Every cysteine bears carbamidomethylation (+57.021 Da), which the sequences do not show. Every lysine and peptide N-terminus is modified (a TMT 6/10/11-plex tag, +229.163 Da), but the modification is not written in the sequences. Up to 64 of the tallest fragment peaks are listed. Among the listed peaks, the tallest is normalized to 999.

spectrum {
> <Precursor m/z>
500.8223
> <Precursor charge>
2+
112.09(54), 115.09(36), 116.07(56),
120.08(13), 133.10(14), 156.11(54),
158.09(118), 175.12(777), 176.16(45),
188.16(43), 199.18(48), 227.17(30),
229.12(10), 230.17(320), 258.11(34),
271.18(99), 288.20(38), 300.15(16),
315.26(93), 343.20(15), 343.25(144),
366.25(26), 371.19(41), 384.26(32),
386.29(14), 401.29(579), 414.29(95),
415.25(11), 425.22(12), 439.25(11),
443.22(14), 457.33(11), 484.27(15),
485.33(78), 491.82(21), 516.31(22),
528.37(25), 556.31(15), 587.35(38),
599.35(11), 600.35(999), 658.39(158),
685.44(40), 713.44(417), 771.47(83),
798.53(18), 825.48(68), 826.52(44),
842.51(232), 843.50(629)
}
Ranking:
#1 LAADLIR	almost certain, 99%
Calculated monoisotopic mass: 999.6280 Da; Mass error: +2.1 ppm; Matched intensity: 75%; Protein: Ars2/serrate-like protein (NEMVEDRAFT_v1g239938, A7RQB5); Position in protein: 802-808; Protein's organism: Nematostella vectensis; Precursor neutral mass: 999.630 Da; Stretches of unproven order: none
Fragment assignments:
R-NH3 immonium 112.09
y(1)-NH3 158.09
y(1) 175.12
int(LI-CO) 199.18
int(LI) 227.17
int(DL) 229.12
cleaved tag 230.17
int(AAD) 258.11
y(2)-NH3 271.18
y(2) 288.20
int(ADL) 300.15
a(1) 315.26
b(1) 343.25
int(AADL) 371.19
y(3)-NH3 384.26
a(2) 386.29
y(3) 401.29
b(2) 414.29
a(3) 457.33
b(3) 485.33
prec-H2O++ 491.82
y(4) 516.31
y(5) 587.35
b(4) 600.35
y(6) 658.39
a(5) 685.44
b(5) 713.44
a(6) 798.53
b(6) 826.52

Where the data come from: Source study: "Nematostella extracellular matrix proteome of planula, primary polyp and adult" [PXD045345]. The sample was obtained from Nematostella vectensis. The digest was prepared with trypsin. MS/MS acquired on Q Exactive.